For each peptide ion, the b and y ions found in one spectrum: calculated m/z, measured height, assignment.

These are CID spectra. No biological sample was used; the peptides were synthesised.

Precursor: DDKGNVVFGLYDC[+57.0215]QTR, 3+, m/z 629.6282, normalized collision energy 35
180.082	1	b3++
231.061	4	b2
276.167	106	y2
282.632	21	y4++
315.148	11	b6++
340.145	52	y5++
359.156	30	b3
364.682	56	b7++
404.225	95	y3
416.178	21	b4
421.677	374	y6++
438.217	59	b8++
466.727	155	b9++
478.219	130	y7++
506.729	246	y8++
523.269	656	b10++
530.221	54	b5
564.256	256	y4
580.264	610	y9++
604.801	700	b11++
629.289	2	b6
629.798	2	y10++
662.314	206	b12++
679.283	771	y5
679.332	771	y11++
728.357	362	b7
736.354	39	y12++
764.864	30	y13++
806.359	239	b14++
828.912	33	y14++
842.346	999	y6
856.883	340	b15++
875.426	186	b8
886.425	18	y15++
932.447	234	b9
955.430	69	y7
1012.452	175	y8
1045.531	202	b10
1159.520	102	y9
1208.595	16	b11
1258.589	1	y10
1323.622	9	b12
1483.652	1	b13
1611.711	1	b14

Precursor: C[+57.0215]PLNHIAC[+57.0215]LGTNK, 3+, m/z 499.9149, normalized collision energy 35
147.113	11	y1
210.116	3	y4++
258.091	47	b2
261.156	27	y2
266.658	21	y5++
311.642	163	b5++
346.673	105	y6++
362.203	42	y3
368.184	402	b6++
371.175	77	b3
382.192	38	y7++
403.703	288	b7++
419.225	370	y4
438.734	150	y8++
483.718	139	b8++
485.218	78	b4
507.263	49	y9++
532.309	281	y5
540.260	66	b9++
564.285	177	y10++
568.771	37	b10++
619.294	28	b11++
620.827	366	y11++
622.277	627	b5
669.353	336	y12++
676.316	73	b12++
692.340	480	y6
735.361	29	b6
763.377	999	y7
806.398	44	b7
876.461	84	y8
966.428	18	b8
1013.520	5	y9
1079.512	5	b9
1127.563	1	y10
1136.534	3	b10
1240.647	1	y11

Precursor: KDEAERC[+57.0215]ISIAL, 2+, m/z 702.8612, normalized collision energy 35
203.139	11	y2
244.129	23	b2
316.223	12	y3
365.180	3	b6++
373.172	19	b3
403.255	11	y4
444.209	12	b4
445.195	11	b7++
481.260	14	y8++
501.737	83	b8++
516.339	8	y5
545.253	226	b9++
573.251	45	b5
581.300	54	y10++
601.795	791	b10++
637.314	999	b11++
638.814	18	y11++
676.370	8	y6
729.353	26	b6
832.471	57	y7
889.383	16	b7
961.514	28	y8
1002.467	138	b8
1032.551	40	y9
1089.499	38	b9
1161.593	72	y10
1202.583	43	b10
1273.620	7	b11
1276.620	91	y11

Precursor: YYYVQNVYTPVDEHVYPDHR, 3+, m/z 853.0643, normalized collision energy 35
312.178	136	y2
327.134	92	b2
344.164	3	y5++
427.205	12	y3
462.228	6	y7++
490.197	169	b3
524.258	54	y4
526.749	26	y8++
584.263	23	y9++
589.266	56	b4
633.797	16	y10++
682.323	270	y11++
687.321	56	y5
717.324	72	b5
732.847	330	y12++
786.389	46	y6
814.379	999	y13++
831.367	85	b6
863.913	82	y14++
886.402	18	b14++
920.934	312	y15++
923.448	33	y7
930.436	151	b7
935.936	17	b15++
984.964	458	y16++
1017.468	44	b16++
1034.498	418	y17++
1052.491	72	y8
1093.499	56	b8
1116.029	487	y18++
1123.507	141	b18++
1167.518	10	y9
1192.037	6	b19++
1194.547	40	b9
1197.561	14	y19++
1266.586	11	y10
1291.599	10	b10
1363.639	10	y11
1390.668	12	b11
1464.687	9	y12
1505.695	1	b12
1627.750	4	y13
1870.865	2	b15

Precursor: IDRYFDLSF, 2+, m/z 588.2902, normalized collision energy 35
166.086	36	y1
229.118	23	b2
253.118	531	y2
348.179	12	b5++
366.202	54	y3
385.219	42	b3
405.693	9	b6++
462.235	69	b7++
474.235	6	y7++
481.229	65	y4
505.751	657	b8++
531.748	4	y8++
548.283	43	b4
628.298	24	y5
695.351	182	b5
791.361	29	y6
810.378	216	b6
923.462	999	b7
947.462	37	y7
1010.494	619	b8
1062.489	13	y8

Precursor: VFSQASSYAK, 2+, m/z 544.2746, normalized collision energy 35
218.150	20	y2
247.144	226	b2
278.142	1	y5++
334.176	38	b3
377.690	2	y7++
381.213	44	y3
421.206	67	y8++
462.235	34	b4
468.245	106	y4
494.740	90	y9++
533.272	61	b5
555.277	167	y5
620.304	43	b6
626.314	183	y6
707.336	22	b7
754.373	87	y7
841.405	999	y8
870.399	24	b8
941.436	41	b9
988.473	54	y9

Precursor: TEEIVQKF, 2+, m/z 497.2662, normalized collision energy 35
166.086	182	y1
231.098	491	b2
261.158	6	y4++
294.181	277	y2
317.700	2	y5++
360.140	273	b3
382.221	14	y6++
414.727	332	b7++
422.240	276	y3
446.742	27	y7++
473.224	319	b4
521.308	470	y4
572.293	235	b5
634.392	273	y5
700.351	310	b6
763.435	999	y6
828.446	339	b7
892.477	9	y7

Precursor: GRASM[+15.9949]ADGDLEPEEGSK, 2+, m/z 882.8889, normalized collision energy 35
285.167	4	b3
291.166	79	y3
372.199	2	b4
381.664	10	b8++
420.209	124	y4
439.177	3	b9++
519.234	10	b5
549.251	20	y5
560.240	11	b11++
590.271	6	b6
646.304	999	y6
705.298	463	b7
737.809	40	b14++
740.809	15	y14++
762.320	13	b8
766.320	16	b15++
775.347	78	y7
776.328	37	y15++
809.836	30	b16++
854.378	39	y16++
877.347	29	b9
888.431	97	y8
990.431	105	b10
1003.458	24	y9
1060.479	501	y10
1119.474	834	b11
1175.506	23	y11
1216.526	9	b12
1246.543	18	y12
1345.569	121	b13
1474.611	119	b14
1531.633	26	b15
1551.648	16	y15
1618.665	17	b16

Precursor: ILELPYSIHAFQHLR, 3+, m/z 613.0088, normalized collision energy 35
175.119	1	y1
213.135	2	y3++
227.175	73	b2
277.164	1	y4++
288.203	1	y2
356.218	64	b3
386.217	2	y6++
425.262	3	y3
454.746	7	y7++
469.302	52	b4
511.288	4	y8++
553.320	7	y4
554.804	6	y9++
566.355	2	b5
569.319	4	b10++
636.336	11	y10++
642.853	2	b11++
684.862	467	y11++
700.389	5	y5
706.882	1	b12++
729.418	2	b6
741.404	216	y12++
771.426	4	y6
775.412	1	b13++
805.926	999	y13++
816.450	1	b7
831.954	1	b14++
862.468	103	y14++
908.485	4	y7
929.534	1	b8
1021.569	1	y8
1066.593	1	b9
1108.601	1	y9
1137.630	1	b10
1284.699	1	b11
1368.717	1	y11

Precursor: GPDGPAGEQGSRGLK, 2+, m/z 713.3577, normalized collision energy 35
260.197	2	y2
270.108	9	b3
317.218	12	y3
327.130	8	b4
373.219	1	y7++
424.183	3	b5
466.251	10	y9++
473.319	8	y4
495.220	13	b6
501.770	7	y10++
550.296	58	y11++
552.241	9	b7
555.252	7	b12++
560.352	20	y5
578.807	999	y12++
583.763	5	b13++
617.373	56	y6
636.321	113	y13++
640.305	23	b14++
681.284	21	b8
684.847	14	y14++
745.432	56	y7
809.342	10	b9
866.364	4	b10
874.474	24	y8
931.496	70	y9
953.396	6	b11
1002.533	14	y10
1099.585	23	y11
1109.497	14	b12
1156.607	17	y12
1166.518	7	b13
1271.634	14	y13
1279.603	19	b14

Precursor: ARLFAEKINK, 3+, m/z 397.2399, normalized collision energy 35
131.081	26	y2++
147.113	292	y1
171.118	11	b3++
187.624	18	y3++
228.146	224	b2
244.653	122	b4++
251.671	298	y4++
261.156	290	y2
280.171	98	b5++
316.192	84	y5++
341.230	304	b3
344.692	63	b6++
351.711	191	y6++
374.240	981	y3
408.740	37	b7++
425.245	50	y7++
465.282	512	b8++
481.787	144	y8++
488.298	848	b4
502.335	490	y4
522.303	443	b9++
559.335	898	b5
631.377	260	y5
688.378	999	b6
702.414	111	y6
816.473	127	b7
849.483	16	y7
929.557	5	b8
962.567	1	y8